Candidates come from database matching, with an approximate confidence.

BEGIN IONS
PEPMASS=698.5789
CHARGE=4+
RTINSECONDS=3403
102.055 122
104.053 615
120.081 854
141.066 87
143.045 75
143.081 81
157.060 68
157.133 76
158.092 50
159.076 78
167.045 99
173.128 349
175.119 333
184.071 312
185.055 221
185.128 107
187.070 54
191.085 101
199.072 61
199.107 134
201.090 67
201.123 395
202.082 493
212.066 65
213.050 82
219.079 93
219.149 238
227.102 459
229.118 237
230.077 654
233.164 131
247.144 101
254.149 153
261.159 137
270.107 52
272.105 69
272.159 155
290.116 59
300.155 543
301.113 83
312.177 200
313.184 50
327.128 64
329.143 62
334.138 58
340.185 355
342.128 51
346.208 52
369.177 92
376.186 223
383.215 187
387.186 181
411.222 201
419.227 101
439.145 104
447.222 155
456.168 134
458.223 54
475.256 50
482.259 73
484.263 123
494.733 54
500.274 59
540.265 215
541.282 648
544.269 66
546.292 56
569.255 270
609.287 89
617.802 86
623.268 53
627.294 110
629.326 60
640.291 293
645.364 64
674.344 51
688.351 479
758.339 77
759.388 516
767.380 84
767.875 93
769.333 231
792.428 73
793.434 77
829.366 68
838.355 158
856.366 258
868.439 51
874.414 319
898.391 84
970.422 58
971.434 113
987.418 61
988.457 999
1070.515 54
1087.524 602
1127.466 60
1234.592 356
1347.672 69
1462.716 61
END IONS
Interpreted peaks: y(1) +R = 175.119 | y(2) +H = 312.177 | y(3) +A = 383.215 | y(4) +T = 484.263 | y(5) +G = 541.282 | y(6) +F = 688.351 | y(7) +A = 759.388 | y(8) +D = 874.414 | y(9) +N = 988.457 | y(9)++ = 494.733 | y(10) +V = 1087.524 | y(10)++ = 544.269 | y(11) +F = 1234.592 | y(11)++ = 617.802 | y(12) +L = 1347.672 | y(12)++ = 674.344 | y(13) +D = 1462.716 | y(14)++ +A = 767.380 | b(2) +ND = 230.077 | b(3) +P = 327.128 | b(4) +E = 456.168 | b(5) +L = 569.255 | b(6) +A = 640.291 | b(7) +E = 769.333 | b(8) +S = 856.366 | y(1)-NH3 = 158.092 | y(9)-NH3 = 971.434 | y(11)-NH3++ = 609.287 | b(2)-H2O = 212.066 | b(2)-NH3 = 213.050 | b(4)-NH3 = 439.145 | b(6)-NH3 = 623.268 | b(8)-H2O = 838.355 | b(11)-H2O = 1127.466 | a(2) = 202.082 | internal AS-H2O = 141.066 | internal LA-CO = 157.133 | internal AS = 159.076 | internal SL-CO = 173.128 | internal LA = 185.128 | internal AD = 187.070 | internal SM-CO = 191.085 | internal PE-CO = 199.107 | internal SL = 201.123 | internal SM = 219.079 | internal FV-CO = 219.149 | internal PE = 227.102 | internal DL = 229.118 | internal LF-CO = 233.164 | internal FV = 247.144 | internal ASL-H2O = 254.149 | internal LF = 261.159 | internal SMA-H2O = 272.105 | internal ASL = 272.159 | internal SMA = 290.116 | internal LAD = 300.155 | internal NDA = 301.113 | internal VND = 329.143 | internal DAF = 334.138 | internal PEL = 340.185 | internal DPE = 342.128 | internal DLF = 376.186 | internal SLAD = 387.186 | internal PELA = 411.222 | internal ADLF = 447.222 | internal DLFV = 475.256 | internal PELAE = 540.265 | internal PELAES = 627.294 | imm. E = 102.055 | imm. M = 104.053 | imm. F = 120.081 | y(14)++ iso1 = 767.875
Top candidate: NDPELAESMASLADLFVNDAFGTAHR
Certainty: 99%
PTMs: none
Molecular formula: C120H183N33O42S
Calculated monoisotopic mass: 2790.2919 Da
Mass error: -1.9 ppm
Cleavages seen: 21 of 25
Neutral mass: 2790.286 Da
Order taken from the database: N1-D2, M9-L12

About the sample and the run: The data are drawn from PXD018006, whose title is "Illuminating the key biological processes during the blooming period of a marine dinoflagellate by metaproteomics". Organism: Prorocentrum donghaiense. Recorded for this sample: material: cells (field phytoplankton); setting: coastal sea, dinoflagellate bloom area; extract: tryptic peptides, high-pH reversed-phase fraction. The proteins had been digested by trypsin. Spectra were acquired by HCD fragmentation; the instrument was Q Exactive HF.